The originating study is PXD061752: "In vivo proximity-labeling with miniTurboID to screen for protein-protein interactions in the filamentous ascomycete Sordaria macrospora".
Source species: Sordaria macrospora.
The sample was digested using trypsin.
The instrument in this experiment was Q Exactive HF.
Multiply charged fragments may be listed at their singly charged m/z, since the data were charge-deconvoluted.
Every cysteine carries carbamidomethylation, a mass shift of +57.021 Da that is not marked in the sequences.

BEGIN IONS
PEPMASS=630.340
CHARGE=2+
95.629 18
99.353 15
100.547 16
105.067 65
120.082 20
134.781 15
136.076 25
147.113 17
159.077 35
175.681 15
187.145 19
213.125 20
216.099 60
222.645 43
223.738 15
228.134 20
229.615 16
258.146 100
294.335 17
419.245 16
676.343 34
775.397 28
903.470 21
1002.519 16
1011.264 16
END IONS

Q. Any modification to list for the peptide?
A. None to report.

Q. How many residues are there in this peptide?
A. Residue count: 12.

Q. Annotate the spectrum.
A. y3 +PFR = 419.25, y6 +DAA = 676.34, y8 +QV = 903.47, b2 +SA = 159.08, b3 +V = 258.15, immonium F = 120.08

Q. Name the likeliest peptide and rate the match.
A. SAVVQVDAAPFR
Confidence: 0.99
Other contenders: nothing close

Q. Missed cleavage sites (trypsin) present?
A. No, none.

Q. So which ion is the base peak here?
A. It is b3 at m/z 258.146: the first 3 residues (SAV), charge 1+.